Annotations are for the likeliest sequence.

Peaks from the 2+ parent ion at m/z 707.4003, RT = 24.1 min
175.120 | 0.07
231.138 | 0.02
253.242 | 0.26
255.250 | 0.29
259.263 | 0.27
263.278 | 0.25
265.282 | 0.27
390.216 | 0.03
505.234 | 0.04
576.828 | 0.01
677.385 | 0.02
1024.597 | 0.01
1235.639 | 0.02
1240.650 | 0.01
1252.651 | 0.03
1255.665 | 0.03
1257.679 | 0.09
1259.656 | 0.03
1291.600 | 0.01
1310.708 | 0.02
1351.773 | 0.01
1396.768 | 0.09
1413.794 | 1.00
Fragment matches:
175.120 → y1 +R
390.216 → y3 +QS
505.234 → y4 +D
1024.597 → b4
576.828 → b5 2+ +Q
1413.794 → precursor
Candidates:
1. (tmtpro)-K(tmtpro)GDDQSR	0.90
Elemental formula: C46[13C]14H102N14[15N]4O20 | Calculated monoisotopic mass: 1412.7869 Da | Precursor mass error: -0.6 ppm | Intensity explained: 40% | Cleavages seen: 4 of 6 | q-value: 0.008 | From protein: T-complex protein 1 subunit gamma (Cct3, G3HG83) | Position in protein: 529-535 | Order taken from the database: K1-D3

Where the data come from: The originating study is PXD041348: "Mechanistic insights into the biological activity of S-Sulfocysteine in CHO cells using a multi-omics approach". organism=Cricetulus griseus. Conditions of this sample: run type: fraction series; strain: CHO-K1 GS; material: cells; extract: tryptic peptides, high pH reversed-phase fraction; fraction: fraction 2. Proteins were proteolysed with trypsin. Instrument = timsTOF Pro.